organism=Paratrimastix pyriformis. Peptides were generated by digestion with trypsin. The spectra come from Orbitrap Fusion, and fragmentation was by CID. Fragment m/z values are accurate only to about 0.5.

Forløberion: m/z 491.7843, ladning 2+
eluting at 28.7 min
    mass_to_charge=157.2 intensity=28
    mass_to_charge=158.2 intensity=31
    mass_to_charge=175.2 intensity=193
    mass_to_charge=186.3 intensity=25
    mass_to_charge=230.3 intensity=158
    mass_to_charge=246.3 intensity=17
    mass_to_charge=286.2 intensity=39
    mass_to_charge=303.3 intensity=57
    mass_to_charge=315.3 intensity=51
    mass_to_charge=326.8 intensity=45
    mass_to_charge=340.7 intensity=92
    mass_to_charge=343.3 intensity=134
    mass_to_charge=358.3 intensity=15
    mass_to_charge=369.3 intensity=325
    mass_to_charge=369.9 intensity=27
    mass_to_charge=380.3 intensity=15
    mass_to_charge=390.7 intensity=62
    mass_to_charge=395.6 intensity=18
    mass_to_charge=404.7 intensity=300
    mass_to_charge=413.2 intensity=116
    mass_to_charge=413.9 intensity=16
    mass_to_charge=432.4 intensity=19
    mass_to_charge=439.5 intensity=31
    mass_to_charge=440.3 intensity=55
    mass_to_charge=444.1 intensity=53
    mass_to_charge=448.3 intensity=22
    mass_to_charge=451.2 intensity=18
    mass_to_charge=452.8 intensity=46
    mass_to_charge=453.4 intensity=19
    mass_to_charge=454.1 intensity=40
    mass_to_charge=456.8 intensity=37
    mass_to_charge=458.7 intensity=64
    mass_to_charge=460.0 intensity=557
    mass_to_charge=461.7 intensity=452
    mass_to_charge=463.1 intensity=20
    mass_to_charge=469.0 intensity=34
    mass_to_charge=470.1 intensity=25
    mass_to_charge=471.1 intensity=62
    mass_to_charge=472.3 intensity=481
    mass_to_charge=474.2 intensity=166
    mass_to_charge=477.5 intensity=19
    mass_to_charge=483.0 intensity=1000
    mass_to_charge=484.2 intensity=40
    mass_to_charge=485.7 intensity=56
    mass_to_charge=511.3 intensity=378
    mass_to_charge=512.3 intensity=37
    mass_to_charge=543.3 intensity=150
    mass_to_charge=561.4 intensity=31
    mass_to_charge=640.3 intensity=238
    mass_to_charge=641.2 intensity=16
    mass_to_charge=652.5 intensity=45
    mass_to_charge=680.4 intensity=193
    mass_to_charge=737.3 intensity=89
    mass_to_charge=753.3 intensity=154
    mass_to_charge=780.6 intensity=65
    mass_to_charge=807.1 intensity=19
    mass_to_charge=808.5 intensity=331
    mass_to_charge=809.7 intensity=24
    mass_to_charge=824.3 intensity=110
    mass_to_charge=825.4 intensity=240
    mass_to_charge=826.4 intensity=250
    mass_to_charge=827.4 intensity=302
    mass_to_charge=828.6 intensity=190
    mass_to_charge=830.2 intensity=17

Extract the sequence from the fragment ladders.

The precursor ion (m/z 491.7843, charge 2+) has a neutral mass of 981.554 Da.

Reading the y ions from the C-terminus, with water plus a proton (19.018) as the start:
y1 175.2: +156.2 = R
y? 303.3: +128.1 = a mass that would fit Q, or A + G
y? 440.3: +137.0 = H
y? 511.3: +71.0 = A
y? 640.3: +129.0 = E
Whole peptide (MH+) minus the last y ion: 342.3 = L/I with the terminal +229.16

Reading the b ions from the N-terminus, with a proton (1.007) as the start:
b1 343.3: +342.3 = L/I with the terminal +229.16
b2 472.3: +129.0 = E
b3 543.3: +71.0 = A
b4 680.4: +137.1 = H
b5 737.3: +56.9 = G
b6 808.5: +71.2 = A
Subtract the last b ion from the whole peptide (MH+, less water): 156.1 = R

matched_peptide = (+229.16)-LEAHGAR; calculated_mass = 981.556 Da. Telling L from I takes more than these masses.

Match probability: 99%
Identified fragments:
m/z 157.2: y1-H2O+
m/z 158.2: y1-NH3+
m/z 175.2: y1+
m/z 286.2: y3-NH3+
m/z 303.3: y3+
m/z 315.3: a1+
m/z 340.7: b4++
m/z 343.3: b1+
m/z 369.3: b5++
m/z 404.7: b6++
m/z 440.3: y4+
m/z 472.3: b2+
m/z 483.0: precursor-H2O++
m/z 511.3: y5+
m/z 512.3: y5+ isotope
m/z 543.3: b3+
m/z 640.3: y6+
m/z 641.2: y6+ isotope
m/z 652.5: a4+
m/z 680.4: b4+
m/z 737.3: b5+
m/z 808.5: b6+